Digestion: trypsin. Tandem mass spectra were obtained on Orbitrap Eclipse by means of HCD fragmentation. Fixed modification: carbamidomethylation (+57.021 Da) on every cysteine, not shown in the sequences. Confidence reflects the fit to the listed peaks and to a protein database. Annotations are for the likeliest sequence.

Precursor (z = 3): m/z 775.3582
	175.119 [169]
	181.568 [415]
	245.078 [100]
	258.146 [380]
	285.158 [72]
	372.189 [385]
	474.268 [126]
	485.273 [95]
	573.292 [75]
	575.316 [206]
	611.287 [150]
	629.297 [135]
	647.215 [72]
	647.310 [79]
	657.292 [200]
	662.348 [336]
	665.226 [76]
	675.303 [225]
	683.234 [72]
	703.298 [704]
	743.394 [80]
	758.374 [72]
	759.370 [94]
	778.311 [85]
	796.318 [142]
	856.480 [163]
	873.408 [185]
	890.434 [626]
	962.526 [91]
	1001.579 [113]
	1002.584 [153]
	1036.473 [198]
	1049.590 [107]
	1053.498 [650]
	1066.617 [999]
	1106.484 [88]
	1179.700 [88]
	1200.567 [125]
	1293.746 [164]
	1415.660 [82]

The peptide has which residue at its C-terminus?
Arginine, i.e. R.

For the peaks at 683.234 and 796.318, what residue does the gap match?
The observed gap, 113.084, agrees with the residue mass of leucine or isoleucine (L/I), 113.084.

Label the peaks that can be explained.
[(1053.498, "y8"), (890.434, "y7"), (662.348, "y5"), (575.316, "y4"), (1036.473, "y8-NH3"), (873.408, "y7-NH3"), (175.119, "y1"), (796.318, "b7"), (474.268, "y3"), (1200.567, "y9"), (245.078, "b2"), (759.370, "y6-NH3"), (1106.484, "b10-H2O"), (778.311, "b7-H2O"), (1415.660, "y11"), (665.226, "b6-H2O"), (758.374, "y6-H2O"), (683.234, "b6")]

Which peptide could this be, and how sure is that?
EDFGSM(ox)LLNTFYNNSTK(ac)ER, probability 0.99

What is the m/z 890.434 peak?
At m/z 890.434: y7, corresponding to the last 7 residues (NNSTKER), charge 1+.

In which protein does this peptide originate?
Coatomer subunit alpha (COP1, P53622), residues 731 to 749.

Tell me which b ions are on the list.
b2, b6 and b7.